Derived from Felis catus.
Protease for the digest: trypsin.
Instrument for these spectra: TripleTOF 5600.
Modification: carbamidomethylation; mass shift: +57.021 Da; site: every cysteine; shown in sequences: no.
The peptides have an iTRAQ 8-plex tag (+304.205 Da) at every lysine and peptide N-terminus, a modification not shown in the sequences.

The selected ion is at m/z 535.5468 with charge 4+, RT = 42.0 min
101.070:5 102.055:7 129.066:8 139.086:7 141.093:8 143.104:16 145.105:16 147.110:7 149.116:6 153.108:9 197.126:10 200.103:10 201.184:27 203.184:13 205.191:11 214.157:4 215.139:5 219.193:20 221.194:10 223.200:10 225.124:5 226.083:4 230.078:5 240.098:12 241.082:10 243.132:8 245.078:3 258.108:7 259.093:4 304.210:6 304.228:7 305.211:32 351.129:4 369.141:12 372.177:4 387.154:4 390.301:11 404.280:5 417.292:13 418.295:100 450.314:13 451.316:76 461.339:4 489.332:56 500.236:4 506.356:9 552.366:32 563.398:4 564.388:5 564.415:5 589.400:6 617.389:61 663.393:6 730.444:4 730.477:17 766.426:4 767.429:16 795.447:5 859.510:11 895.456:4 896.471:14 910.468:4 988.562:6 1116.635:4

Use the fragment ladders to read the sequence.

The precursor sits at m/z 535.5468 with charge 4+, so the neutral mass is 2138.158 Da.

y series, reading in from the C-terminus, initial value water plus a proton (19.018):
y1 451.316: +432.298 = K(+304.21)
y2 552.366: +101.050 = T
y4 795.447: +243.081 = a gap that may be D + Q, or E + N, or G + W (this step gives no order)
y5 910.468: +115.021 = D
MH+ minus the last y ion: 1228.70 = unidentified residues

Take a proton (1.007) as the start and read the b series from the N-terminus:
b1 418.295: +417.288 = L/I with the terminal +304.21
b2 489.332: +71.037 = A
b3 617.389: +128.057 = Q
b4 730.477: +113.088 = L/I
b5 859.510: +129.033 = E
b6 988.562: +129.052 = E
b7 1116.635: +128.073 = Q

The complement of y 910.468 lies 113.07 from b 1116.635: L/I

Combined: LAQLEEQLD[243.081]TK. These steps give only the mass of each gap. Leu and Ile weigh the same, so both are written L.

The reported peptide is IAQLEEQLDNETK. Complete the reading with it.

The gap of 243.081 is NE, calculated 243.086.
The whole peptide comes to 2138.168 Da, against 2138.158 measured.

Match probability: 0.99
Fragment matches: imm(Q) 101.070, imm(E) 102.055, internal-AQ 200.103, internal-LE-CO 215.139, internal-LE-H2O 225.124, internal-DN 230.078, internal-EQ-H2O 240.098, internal-EE-H2O 241.082, internal-LE 243.132, internal-EQ 258.108, internal-EE 259.093, cleaved tag 305.211, internal-LEE 372.177, a1 390.301, b1 418.295, y1 451.316, a2 461.339, b2 489.332, internal-QLEE 500.236, y2 552.366, a3 589.400, b3 617.389, y3-H2O 663.393, b4 730.477, y4 795.447, b5 859.510, y5 910.468, b6 988.562, b7 1116.635